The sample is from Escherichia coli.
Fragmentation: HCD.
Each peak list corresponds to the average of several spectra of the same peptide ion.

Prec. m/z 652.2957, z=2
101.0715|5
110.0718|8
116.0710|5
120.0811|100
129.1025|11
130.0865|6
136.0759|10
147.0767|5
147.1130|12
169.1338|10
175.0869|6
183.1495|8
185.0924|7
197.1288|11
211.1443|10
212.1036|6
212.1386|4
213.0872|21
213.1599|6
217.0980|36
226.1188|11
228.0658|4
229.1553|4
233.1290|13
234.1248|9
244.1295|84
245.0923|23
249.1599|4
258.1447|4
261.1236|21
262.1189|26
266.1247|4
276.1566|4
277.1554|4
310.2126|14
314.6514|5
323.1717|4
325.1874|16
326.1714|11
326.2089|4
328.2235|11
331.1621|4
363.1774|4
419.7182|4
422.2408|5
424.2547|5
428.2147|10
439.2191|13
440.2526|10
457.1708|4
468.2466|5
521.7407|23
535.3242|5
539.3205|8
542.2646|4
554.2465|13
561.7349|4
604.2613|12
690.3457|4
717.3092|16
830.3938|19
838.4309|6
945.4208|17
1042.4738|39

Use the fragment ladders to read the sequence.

Precursor record: m/z 652.2957 | charge 2+ | neutral mass 1302.577 Da.

The y-ion series, read from the C-terminus, with a start of 19.018 (water plus a proton):
y1 147.1130: +128.0952 = K
y2 276.1566: +129.0436 = E
y3 439.2191: +163.0625 = Y
y4 554.2465: +115.0274 = D
y5 717.3092: +163.0627 = Y
y6 830.3938: +113.0846 = L/I
y7 945.4208: +115.0270 = D
y8 1042.4738: +97.0530 = P
Final y -> MH+: 261.11 = a gap, perhaps F + N

What the steps support is {261.11}PDLYDYEK; they leave the rest open. Each L may be isoleucine.

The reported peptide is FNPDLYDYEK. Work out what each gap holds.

FN accounts for the 261.11 gap (calc. 261.111).
Peptide mass: 1302.577 Da (calculated).

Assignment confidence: confident, 99%
Interpreted peaks: y1 147.1130, y2 276.1566, y3 439.2191, y4 554.2465, y5 717.3092, y6 830.3938, y7 945.4208, y8 1042.4738, y8²⁺ 521.7407, b2 262.1189, y1-H2O 129.1025, y1-NH3 130.0865, y2-H2O 258.1447, b2-NH3 245.0923, b4-NH3 457.1708, a2 234.1248, int. PD-CO 185.0924, int. NP 212.1036, int. PD 213.0872, int. LY-CO 249.1599, int. LY 277.1554, int. PDL 326.1714, int. PDLYD 604.2613, immonium F 120.0811, immonium Y 136.0759